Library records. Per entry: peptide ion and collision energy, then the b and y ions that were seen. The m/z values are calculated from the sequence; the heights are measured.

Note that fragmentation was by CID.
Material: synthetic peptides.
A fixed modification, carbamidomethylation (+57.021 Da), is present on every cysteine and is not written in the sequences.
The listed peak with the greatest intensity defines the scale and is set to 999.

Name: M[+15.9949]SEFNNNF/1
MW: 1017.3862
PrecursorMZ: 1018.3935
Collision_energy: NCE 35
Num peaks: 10
364.117 160 b3
394.172 40 y3
508.215 180 y4
511.186 140 b4
625.229 260 b5
655.283 380 y5
739.272 440 b6
784.326 200 y6
853.315 999 b7
871.358 60 y7

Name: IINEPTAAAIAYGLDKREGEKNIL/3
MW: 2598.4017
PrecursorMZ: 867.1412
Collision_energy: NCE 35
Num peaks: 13
341.218 37 b3
470.261 111 b4
543.817 37 y9++
895.494 37 y16++
931.013 74 y17++
1017.055 74 y19++
1057.050 74 b20++
1065.594 999 b11
1086.627 37 y9
1121.097 37 b21++
1130.103 444 y21++
1178.119 111 b22++
1243.666 74 y23++

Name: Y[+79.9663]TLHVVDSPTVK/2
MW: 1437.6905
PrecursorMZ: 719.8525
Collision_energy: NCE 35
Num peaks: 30
246.181 20 y2
323.674 40 y6++
345.085 60 b2
347.229 70 y3
373.208 70 y7++
397.186 20 b6++
422.742 30 y8++
444.282 120 y4
454.699 40 b7++
458.169 80 b3
491.272 210 y9++
498.215 30 b8++
531.314 949 y5
547.814 180 y10++
595.228 410 b4
597.266 80 b10++
598.338 130 y11++
646.341 280 y6
694.296 519 b5
745.409 460 y7
793.364 230 b6
844.477 430 y8
908.391 999 b7
981.536 170 y9
995.423 130 b8
1092.476 40 b9
1094.620 30 y10
1193.524 60 b10
1195.668 60 y11
1292.592 150 b11

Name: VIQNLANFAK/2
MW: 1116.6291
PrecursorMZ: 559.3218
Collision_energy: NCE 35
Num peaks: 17
213.160 190 b2
218.150 50 y2
341.218 150 b3
365.218 130 y3
453.246 859 y8++
455.261 80 b4
479.261 300 y4
509.788 150 y9++
550.298 999 y5
568.345 180 b5
639.382 140 b6
663.382 130 y6
753.425 70 b7
777.425 529 y7
900.494 50 b8
905.484 879 y8
971.531 90 b9

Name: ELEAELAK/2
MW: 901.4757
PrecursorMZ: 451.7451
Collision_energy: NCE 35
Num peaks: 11
147.113 90 y1
218.150 180 y2
243.134 30 b2
331.234 719 y3
372.177 20 b3
387.224 10 y7++
443.214 999 b4
460.277 390 y4
531.314 450 y5
660.356 180 y6
756.377 10 b7

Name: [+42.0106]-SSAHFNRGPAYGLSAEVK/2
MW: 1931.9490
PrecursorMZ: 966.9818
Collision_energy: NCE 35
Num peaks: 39
375.224 10 y3
425.178 110 b4
446.261 30 y4
498.736 20 b9++
533.293 70 y5
534.255 110 b10++
572.246 70 b5
615.786 130 b11++
644.297 380 b12++
646.377 30 y6
686.289 100 b6
700.839 310 b13++
703.398 100 y7
744.355 150 b14++
754.896 20 y14++
779.873 130 b15++
823.426 90 y15++
842.390 130 b7
844.395 999 b16++
858.944 10 y16++
866.462 90 y8
893.929 350 b17++
899.412 80 b8
902.460 100 y17++
937.499 10 y9
996.465 10 b9
1034.552 50 y10
1067.502 200 b10
1091.573 90 y11
1230.565 240 b11
1247.674 40 y12
1287.587 70 b12
1361.717 70 y13
1400.671 160 b13
1487.703 30 b14
1508.786 60 y14
1558.740 60 b15
1645.844 10 y15
1687.782 90 b16

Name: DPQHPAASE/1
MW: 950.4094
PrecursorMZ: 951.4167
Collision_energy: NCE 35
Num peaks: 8
474.219 130 y5
478.204 120 b4
611.278 150 y6
646.294 20 b6
717.331 90 b7
739.337 20 y7
804.363 50 b8
836.390 999 y8

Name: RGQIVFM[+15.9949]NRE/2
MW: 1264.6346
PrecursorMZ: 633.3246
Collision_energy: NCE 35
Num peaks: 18
214.130 91 b2
304.162 91 y2
406.192 318 y6++
418.204 182 y3
455.272 318 b4
462.734 45 y7++
526.763 363 y8++
554.341 954 b5
555.274 272 y9++
559.798 999 b9++
701.409 409 b6
712.308 91 y5
811.377 409 y6
848.445 227 b7
924.461 91 y7
962.488 136 b8
1052.519 45 y8
1109.541 272 y9